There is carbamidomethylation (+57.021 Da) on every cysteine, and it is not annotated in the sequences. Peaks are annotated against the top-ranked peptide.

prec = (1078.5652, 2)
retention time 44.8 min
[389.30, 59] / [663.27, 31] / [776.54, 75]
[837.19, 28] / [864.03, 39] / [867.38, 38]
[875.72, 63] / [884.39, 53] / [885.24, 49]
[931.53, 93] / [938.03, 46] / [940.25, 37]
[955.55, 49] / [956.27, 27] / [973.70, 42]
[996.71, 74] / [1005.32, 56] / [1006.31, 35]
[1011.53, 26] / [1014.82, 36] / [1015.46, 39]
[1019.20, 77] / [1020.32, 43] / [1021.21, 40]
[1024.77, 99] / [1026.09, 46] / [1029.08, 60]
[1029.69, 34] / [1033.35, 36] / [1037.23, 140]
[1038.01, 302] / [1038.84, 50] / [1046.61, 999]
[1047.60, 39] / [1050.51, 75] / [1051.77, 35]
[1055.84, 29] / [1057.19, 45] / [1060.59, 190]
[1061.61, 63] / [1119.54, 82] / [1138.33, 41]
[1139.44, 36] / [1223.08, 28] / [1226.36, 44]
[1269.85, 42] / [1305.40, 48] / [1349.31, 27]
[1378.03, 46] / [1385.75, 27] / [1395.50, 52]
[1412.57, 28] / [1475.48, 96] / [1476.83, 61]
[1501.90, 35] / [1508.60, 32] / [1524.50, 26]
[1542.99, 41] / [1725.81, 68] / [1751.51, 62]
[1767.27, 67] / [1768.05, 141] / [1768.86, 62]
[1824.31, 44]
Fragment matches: 940.25: y9, 1037.23: y10 +P, 1768.05: y17, 884.39: y17²⁺, 389.30: b3 +M(ox)KL, 931.53: b8, 1119.54: b10 +ST, 1475.48: b14, 1725.81: b16 +LH, 663.27: y6-H2O, 1768.86: y17 M+1
Proposed sequence: M(ox)KLPQFGISTPGSDLHVNAK - almost certain
Elemental formula: C95H154N26O29S
Theoretical neutral mass: 2155.1096 Da
Mass error: +2.9 ppm
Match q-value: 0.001
Protein: Neuroblast differentiation-associated protein AHNAK (AHNAK, Q09666)
Protein positions: 5406-5425
Taxon: Homo sapiens
Measured neutral mass: 2155.116 Da

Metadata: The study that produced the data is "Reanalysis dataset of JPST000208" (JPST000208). The biological source of the sample is Homo sapiens. Sample details: material: cultured cells; health: colorectal cancer; mixed cell lines: SW480 (non-metastatic) and SW620 (metastatic). The protease used was trypsin. Recorded on LTQ Orbitrap Velos. The fragment scans are low resolution (about ±0.5 m/z).